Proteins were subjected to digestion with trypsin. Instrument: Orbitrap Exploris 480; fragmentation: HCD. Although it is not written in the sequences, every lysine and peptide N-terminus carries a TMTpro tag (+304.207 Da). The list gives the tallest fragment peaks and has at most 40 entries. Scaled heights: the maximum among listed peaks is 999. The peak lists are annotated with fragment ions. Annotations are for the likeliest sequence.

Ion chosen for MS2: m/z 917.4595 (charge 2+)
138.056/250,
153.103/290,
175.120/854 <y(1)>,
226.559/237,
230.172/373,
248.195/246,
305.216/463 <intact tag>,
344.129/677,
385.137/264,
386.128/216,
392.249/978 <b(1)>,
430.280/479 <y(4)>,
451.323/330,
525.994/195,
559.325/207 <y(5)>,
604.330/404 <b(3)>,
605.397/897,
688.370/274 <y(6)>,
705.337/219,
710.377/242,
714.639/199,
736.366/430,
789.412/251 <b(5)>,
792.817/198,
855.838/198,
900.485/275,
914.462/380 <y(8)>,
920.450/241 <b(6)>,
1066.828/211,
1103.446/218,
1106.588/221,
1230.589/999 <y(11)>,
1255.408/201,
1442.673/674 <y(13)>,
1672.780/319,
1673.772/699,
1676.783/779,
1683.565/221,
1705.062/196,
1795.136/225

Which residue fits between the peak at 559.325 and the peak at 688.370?
With a residue mass of 129.043, glutamate (E) matches the gap of 129.045.

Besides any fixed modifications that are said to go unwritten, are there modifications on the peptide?
No, none.

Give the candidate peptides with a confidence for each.
1. SPDANMPEEEGVVR (99%)